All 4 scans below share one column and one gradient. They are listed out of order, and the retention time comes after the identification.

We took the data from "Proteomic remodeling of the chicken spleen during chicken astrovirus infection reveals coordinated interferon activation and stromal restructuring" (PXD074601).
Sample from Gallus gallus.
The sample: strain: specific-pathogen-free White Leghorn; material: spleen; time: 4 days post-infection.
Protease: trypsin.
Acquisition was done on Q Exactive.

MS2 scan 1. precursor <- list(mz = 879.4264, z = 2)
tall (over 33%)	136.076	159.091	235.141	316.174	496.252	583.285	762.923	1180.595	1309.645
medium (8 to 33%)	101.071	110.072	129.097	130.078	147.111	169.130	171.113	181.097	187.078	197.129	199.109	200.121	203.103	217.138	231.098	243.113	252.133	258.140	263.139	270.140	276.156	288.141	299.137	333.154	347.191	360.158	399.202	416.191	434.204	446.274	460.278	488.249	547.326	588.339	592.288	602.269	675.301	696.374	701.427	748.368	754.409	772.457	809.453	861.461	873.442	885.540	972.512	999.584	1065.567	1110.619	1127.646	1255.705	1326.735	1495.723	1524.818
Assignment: VYWEN[+0.9840]GAQIISPHDK (very high)
Interpreted peaks: 159.09 immonium W | 1180.60 y11 | 496.25 y4 | 235.14 a2 | 136.08 immonium Y | 1309.65 y12 | 583.29 y5 | 147.11 y1 | 399.20 y3 | 1065.57 y10 | 101.07 immonium Q | 263.14 b2 | 696.37 y6 | 809.45 y7 | 110.07 immonium H | 1495.72 y13 | 748.37 y13²⁺
Recorded at 84.3 min

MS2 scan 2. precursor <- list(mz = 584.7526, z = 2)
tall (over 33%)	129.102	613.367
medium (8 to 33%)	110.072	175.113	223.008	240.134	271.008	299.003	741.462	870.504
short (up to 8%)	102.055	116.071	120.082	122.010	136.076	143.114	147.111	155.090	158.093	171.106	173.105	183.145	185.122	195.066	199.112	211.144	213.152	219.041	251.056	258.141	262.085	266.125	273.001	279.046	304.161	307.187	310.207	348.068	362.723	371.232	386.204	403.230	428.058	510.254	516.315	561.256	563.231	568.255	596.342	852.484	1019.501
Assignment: C[+45.9877]C[+45.9877]EKPIVER (very high)
Interpreted peaks: 613.37 y5 | 271.01 a2 | 741.46 y6 | 870.50 y7 | 299.00 b2 | 102.06 immonium E | 371.23 y6²⁺ | 211.14 internal PI | 516.32 y4 | 122.01 a1 | 307.19 y5²⁺ | 596.34 y5-NH3 | 403.23 y3 | 510.25 y8²⁺ | 304.16 y2 | 386.20 y3-NH3 | 158.09 y1-NH3 | 1019.50 y8 | 279.05 internal C[+45.9877]E | 362.72 y6-NH3²⁺
Recorded at 45.4 min

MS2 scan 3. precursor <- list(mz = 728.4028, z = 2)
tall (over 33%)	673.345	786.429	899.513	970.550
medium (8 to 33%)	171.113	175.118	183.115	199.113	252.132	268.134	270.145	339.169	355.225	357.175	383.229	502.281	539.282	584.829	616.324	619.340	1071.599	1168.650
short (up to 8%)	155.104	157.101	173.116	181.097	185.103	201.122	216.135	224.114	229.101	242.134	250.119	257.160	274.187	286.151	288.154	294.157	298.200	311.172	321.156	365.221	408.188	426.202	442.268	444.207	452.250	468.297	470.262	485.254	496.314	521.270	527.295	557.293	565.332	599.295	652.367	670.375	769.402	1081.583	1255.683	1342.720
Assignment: LSSPTAILGNPMVR (very high)
Interpreted peaks: 786.43 y7 | 673.35 y6 | 899.51 y8 | 970.55 y9 | 270.15 b3-H2O | 1168.65 y11 | 1071.60 y10 | 502.28 y4 | 383.23 internal PTAI | 584.83 y11²⁺ | 183.12 b2-H2O | 616.32 y5 | 175.12 y1 | 619.34 y12-H2O²⁺ | 357.18 internal SPTA | 171.11 internal LG | 539.28 b6-H2O | 1255.68 y12 | 485.25 y4-NH3 | 496.31 internal PTAIL | 1342.72 y13 | 201.12 b2 | 557.29 b6 | 652.37 b7-H2O | 670.38 b7 | 599.30 y5-NH3 | 527.30 y10-H2O²⁺ | 769.40 y7-NH3 | 274.19 y2 | 288.15 b3 | 229.10 internal PM | 257.16 y2-NH3
Recorded at 105.9 min

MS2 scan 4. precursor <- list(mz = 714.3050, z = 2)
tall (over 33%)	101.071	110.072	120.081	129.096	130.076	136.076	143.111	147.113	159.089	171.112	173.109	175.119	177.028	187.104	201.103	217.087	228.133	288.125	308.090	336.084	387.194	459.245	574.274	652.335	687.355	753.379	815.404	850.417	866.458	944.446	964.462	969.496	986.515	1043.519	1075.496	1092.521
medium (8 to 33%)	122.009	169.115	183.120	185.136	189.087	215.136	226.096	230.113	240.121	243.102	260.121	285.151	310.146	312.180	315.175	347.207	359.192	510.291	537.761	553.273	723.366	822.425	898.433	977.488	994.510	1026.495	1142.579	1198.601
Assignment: C[+45.9877]WQNYLDFHR (very high)
Interpreted peaks: 308.09 a2 | 964.46 y7 | 175.12 y1 | 459.25 y3 | 120.08 immonium F | 136.08 immonium Y | 101.07 immonium Q | 110.07 immonium H | 1092.52 y8 | 159.09 immonium W | 850.42 y6 | 687.36 y5 | 336.08 b2 | 1075.50 y8-NH3 | 574.27 y4 | 312.18 y2 | 537.76 y8-H2O²⁺ | 122.01 a1
Recorded at 104.1 min